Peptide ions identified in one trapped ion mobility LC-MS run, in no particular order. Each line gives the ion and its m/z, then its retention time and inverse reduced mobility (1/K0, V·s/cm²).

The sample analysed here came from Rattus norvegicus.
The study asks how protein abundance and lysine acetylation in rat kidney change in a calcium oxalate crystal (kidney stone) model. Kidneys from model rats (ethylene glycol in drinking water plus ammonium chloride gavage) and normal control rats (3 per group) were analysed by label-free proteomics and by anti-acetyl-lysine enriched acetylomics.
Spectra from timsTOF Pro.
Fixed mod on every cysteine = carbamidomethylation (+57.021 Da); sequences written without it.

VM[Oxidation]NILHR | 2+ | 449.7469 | 12.9 min | 0.808
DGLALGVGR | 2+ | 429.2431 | 30.6 min | 0.806
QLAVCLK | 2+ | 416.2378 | 29.8 min | 0.811
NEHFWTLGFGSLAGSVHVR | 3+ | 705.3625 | 71.0 min | 1.004
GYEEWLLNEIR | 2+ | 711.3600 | 77.7 min | 1.016
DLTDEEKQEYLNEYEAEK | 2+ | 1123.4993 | 40.5 min | 1.217
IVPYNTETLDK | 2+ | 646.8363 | 31.8 min | 0.963
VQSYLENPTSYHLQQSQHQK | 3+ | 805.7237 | 29.8 min | 1.007
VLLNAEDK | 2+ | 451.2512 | 17.6 min | 0.832
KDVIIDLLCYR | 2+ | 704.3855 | 69.0 min | 1.023
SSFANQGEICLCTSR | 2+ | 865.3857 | 39.7 min | 1.100
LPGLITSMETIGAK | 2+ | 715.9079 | 70.7 min | 1.027
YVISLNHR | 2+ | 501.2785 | 16.0 min | 0.886
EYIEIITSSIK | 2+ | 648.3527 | 63.5 min | 0.975
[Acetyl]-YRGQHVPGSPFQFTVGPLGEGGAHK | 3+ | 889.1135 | 77.0 min | 1.138
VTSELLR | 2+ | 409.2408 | 21.5 min | 0.790
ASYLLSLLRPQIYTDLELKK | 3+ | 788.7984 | 78.9 min | 1.050
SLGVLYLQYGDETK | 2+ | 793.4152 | 63.4 min | 1.095
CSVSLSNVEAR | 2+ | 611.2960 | 27.0 min | 0.953
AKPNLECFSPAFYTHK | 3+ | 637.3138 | 45.2 min | 0.908
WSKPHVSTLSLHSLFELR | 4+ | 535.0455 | 62.8 min | 0.902
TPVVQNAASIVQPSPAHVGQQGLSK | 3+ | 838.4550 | 44.0 min | 1.002
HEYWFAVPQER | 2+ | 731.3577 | 48.7 min | 1.018
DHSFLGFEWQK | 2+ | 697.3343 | 63.7 min | 0.986
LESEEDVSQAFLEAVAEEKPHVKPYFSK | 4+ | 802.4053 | 73.8 min | 1.048
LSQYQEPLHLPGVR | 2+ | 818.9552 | 48.9 min | 1.106
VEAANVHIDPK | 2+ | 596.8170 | 17.0 min | 0.948
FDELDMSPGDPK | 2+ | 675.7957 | 39.4 min | 0.983
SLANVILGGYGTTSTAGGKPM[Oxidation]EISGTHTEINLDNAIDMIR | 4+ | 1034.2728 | 78.1 min | 1.256
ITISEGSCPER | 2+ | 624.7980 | 18.6 min | 0.944
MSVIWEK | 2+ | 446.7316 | 40.4 min | 0.790
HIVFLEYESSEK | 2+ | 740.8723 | 43.4 min | 1.049
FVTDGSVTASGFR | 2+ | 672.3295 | 39.7 min | 0.976